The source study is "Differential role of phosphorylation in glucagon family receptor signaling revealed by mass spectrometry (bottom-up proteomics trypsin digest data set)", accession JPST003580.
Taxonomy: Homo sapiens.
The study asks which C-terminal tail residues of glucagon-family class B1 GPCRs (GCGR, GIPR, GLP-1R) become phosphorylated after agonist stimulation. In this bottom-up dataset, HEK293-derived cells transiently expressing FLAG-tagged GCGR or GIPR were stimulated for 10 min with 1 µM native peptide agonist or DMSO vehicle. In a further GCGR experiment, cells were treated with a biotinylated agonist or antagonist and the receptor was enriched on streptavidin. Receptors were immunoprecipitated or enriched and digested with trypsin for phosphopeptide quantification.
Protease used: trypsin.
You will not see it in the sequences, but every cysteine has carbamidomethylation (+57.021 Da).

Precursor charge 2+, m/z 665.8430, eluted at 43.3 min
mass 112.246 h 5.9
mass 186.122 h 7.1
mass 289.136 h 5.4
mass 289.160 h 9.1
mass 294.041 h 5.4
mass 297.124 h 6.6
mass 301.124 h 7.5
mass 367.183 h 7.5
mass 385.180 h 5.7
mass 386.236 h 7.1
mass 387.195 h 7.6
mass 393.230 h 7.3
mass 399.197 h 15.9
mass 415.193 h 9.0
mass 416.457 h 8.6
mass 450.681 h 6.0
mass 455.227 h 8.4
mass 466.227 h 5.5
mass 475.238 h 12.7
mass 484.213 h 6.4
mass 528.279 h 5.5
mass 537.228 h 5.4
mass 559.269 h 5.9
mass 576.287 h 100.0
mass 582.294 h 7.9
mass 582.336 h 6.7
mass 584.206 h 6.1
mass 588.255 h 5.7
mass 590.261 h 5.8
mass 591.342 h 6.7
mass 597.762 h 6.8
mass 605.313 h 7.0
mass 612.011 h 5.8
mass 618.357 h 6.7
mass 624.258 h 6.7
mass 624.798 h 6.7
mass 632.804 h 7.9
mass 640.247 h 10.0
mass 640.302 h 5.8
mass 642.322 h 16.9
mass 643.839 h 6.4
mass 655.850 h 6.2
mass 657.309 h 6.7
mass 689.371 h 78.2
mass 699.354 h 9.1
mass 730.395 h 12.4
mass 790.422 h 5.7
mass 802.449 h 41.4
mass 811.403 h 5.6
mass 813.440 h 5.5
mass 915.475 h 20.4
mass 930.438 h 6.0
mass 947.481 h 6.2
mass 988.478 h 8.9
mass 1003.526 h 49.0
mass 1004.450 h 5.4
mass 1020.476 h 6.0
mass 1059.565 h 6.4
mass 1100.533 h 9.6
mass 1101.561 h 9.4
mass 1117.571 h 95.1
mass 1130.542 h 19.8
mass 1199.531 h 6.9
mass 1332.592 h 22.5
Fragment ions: 289.160 [y2], 475.238 [y3], 576.287 [y4], 689.371 [y5], 802.449 [y6], 1003.526 [y8], 1117.571 [y9], 415.193 [b4], 642.322 [b6], 559.269 [y4-NH3], 1100.533 [y9-NH3], 186.122 [a2], 387.195 [a4]
Putative peptide: NVNSNLITWNR (confidence 0.99)
Formula: C57H91N19O18
Calculated monoisotopic mass: 1329.6789 Da
Cleavages seen: 8 of 10
Organism: Homo sapiens
Measured neutral mass: 1329.671 Da